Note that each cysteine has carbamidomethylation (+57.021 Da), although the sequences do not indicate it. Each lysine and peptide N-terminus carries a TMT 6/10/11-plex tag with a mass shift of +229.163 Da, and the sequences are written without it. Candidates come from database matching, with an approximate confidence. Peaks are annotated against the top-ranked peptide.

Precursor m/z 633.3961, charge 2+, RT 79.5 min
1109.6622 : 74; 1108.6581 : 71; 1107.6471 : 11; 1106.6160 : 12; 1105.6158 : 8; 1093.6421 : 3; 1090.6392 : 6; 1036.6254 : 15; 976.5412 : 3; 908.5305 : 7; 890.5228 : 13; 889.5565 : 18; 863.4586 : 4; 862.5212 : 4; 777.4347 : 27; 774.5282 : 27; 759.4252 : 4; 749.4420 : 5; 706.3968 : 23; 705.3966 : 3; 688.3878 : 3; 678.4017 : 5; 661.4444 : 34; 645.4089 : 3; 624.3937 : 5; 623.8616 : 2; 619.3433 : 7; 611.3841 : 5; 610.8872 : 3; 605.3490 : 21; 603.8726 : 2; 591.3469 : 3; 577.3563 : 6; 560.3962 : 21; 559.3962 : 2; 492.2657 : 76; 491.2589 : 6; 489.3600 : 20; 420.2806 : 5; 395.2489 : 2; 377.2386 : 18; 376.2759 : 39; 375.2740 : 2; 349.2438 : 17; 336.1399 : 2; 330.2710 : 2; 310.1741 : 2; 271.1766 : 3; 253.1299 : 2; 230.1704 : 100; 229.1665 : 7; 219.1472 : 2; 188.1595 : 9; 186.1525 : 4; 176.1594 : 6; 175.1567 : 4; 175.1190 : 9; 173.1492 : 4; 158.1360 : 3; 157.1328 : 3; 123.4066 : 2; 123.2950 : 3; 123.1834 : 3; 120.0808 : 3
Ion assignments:
m/z 376.2759: y1 +K
m/z 489.3600: y2 +L
m/z 560.3962: y3 +A
m/z 661.4444: y4 +T
m/z 774.5282: y5 +I
m/z 889.5565: y6 +D
m/z 377.2386: b1 +F
m/z 492.2657: b2 +D
m/z 605.3490: b3 +I
m/z 706.3968: b4 +T
m/z 777.4347: b5 +A
m/z 890.5228: b6 +L
m/z 688.3878: b4-H2O
m/z 759.4252: b5-H2O
m/z 349.2438: a1
m/z 577.3563: a3
m/z 678.4017: a4
m/z 749.4420: a5
m/z 862.5212: a6
m/z 624.3937: precursor-H2O(2+)
m/z 120.0808: imm(F)
m/z 230.1704: cleaved tag
Possible sequences: {"FDITALK": "confident"}
Modifications: only the fixed ones
Molecular formula: C54[13C]8H102N10[15N]2O15
Monoisotopic mass: 1264.7797 Da
Share of listed intensity explained: 60%
Bonds covered: 6 of 6
Protein match: 3'-5' exonuclease (Synpcc7942_0678, Q31QF9)
Protein positions: 90-96
Taxon: Synechococcus elongatus
Residues whose order the peaks leave open: none

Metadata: Organism of origin: Synechococcus elongatus PCC 7942 = FACHB-805. Conditions of this sample: strain: PCC 7942; time: dusk; extract: soluble supernatant fraction. Protease: trypsin. The peptide ions were fragmented by HCD; the mass spectrometer was Orbitrap Fusion Lumos.